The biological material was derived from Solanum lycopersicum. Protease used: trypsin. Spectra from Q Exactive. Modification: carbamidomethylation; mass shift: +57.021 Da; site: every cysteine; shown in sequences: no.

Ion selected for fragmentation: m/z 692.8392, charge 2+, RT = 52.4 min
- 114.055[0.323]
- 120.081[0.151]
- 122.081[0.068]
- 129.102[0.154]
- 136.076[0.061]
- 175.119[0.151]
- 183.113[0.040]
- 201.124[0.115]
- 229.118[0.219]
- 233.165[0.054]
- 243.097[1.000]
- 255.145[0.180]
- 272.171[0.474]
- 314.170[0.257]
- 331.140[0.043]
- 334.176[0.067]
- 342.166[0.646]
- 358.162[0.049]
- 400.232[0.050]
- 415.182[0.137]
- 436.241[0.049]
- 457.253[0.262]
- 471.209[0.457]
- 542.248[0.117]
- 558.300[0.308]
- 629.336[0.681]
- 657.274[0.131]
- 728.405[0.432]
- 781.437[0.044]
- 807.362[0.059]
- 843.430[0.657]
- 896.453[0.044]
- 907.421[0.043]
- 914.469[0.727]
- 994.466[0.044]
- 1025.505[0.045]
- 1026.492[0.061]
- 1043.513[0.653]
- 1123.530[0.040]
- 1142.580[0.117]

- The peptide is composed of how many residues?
  13 residues long.

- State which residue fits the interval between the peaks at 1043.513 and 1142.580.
  Subtraction gives 99.067, which matches the residue mass of valine (V) (99.068).

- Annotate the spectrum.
  175.12 = y1, 272.17 = y2, 400.23 = y3, 457.25 = y4, 558.30 = y5, 629.34 = y6, 728.41 = y7, 843.43 = y8, 914.47 = y9, 1043.51 = y10, 1142.58 = y11, 114.06 = b1, 243.10 = b2, 342.17 = b3, 471.21 = b4, 542.25 = b5, 657.27 = b6, 255.15 = y2-NH3, 896.45 = y9-H2O, 1025.51 = y10-H2O, 1026.49 = y10-NH3, 314.17 = a3, 201.12 = internal EV-CO, 229.12 = internal EV, 358.16 = internal EVE, 415.18 = internal VEAD

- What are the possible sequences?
  [+42.0106]-AEVEADVATGQPR
Confidence: 0.99

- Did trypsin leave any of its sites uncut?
  None were missed.